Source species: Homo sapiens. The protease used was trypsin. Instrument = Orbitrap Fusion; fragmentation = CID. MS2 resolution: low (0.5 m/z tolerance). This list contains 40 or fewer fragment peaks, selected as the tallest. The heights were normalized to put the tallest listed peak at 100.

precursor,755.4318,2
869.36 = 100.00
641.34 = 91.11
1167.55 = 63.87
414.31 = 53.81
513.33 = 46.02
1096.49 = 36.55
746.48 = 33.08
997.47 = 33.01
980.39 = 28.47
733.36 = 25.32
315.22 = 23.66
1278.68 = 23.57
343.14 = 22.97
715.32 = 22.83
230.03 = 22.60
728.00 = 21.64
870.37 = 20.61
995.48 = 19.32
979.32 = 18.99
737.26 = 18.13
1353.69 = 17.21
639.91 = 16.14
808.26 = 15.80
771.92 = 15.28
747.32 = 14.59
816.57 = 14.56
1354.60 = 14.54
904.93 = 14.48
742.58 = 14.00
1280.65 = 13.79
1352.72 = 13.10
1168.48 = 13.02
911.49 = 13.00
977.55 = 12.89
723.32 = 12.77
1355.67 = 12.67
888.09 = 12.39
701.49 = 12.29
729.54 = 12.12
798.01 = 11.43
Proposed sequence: [+229.1629]-IAVQPGTVGPQ[+0.9840]GR
How sure: 95%
Other candidates: none in contention
Modifications: a TMT 6/10/11-plex tag on the N-terminus and deamidation on Q11; Intensity explained: 64%; Bond coverage: 7 of 12; Protein match: Collagen alpha-2(IV) chain (COL4A2, P08572); Residues: 1397-1409; Organism: Homo sapiens; Precursor neutral mass: 1508.849 Da; Order taken from the database: P5-G6, T7-V8, G9-Q11, G12-R13
Ions assigned:
869.36 = 100.00 = y9
641.34 = 91.11 = b4
1167.55 = 63.87 = y12
414.31 = 53.81 = b2
513.33 = 46.02 = b3
1096.49 = 36.55 = y11
746.48 = 33.08 = precursor-H2O++
997.47 = 33.01 = y10
980.39 = 28.47 = y10-NH3
733.36 = 25.32 = none
315.22 = 23.66 = a1
1278.68 = 23.57 = b11
343.14 = 22.97 = b1
715.32 = 22.83 = y7
230.03 = 22.60 = none
728.00 = 21.64 = none
870.37 = 20.61 = y9 M+1
995.48 = 19.32 = b8
979.32 = 18.99 = none
737.26 = 18.13 = none
1353.69 = 17.21 = none
639.91 = 16.14 = none
808.26 = 15.80 = none
771.92 = 15.28 = none
747.32 = 14.59 = none
816.57 = 14.56 = none
1354.60 = 14.54 = none
904.93 = 14.48 = none
742.58 = 14.00 = none
1280.65 = 13.79 = none
1352.72 = 13.10 = none
1168.48 = 13.02 = y12 M+1
911.49 = 13.00 = none
977.55 = 12.89 = b8-H2O
723.32 = 12.77 = none
1355.67 = 12.67 = none
888.09 = 12.39 = none
701.49 = 12.29 = none
729.54 = 12.12 = none
798.01 = 11.43 = none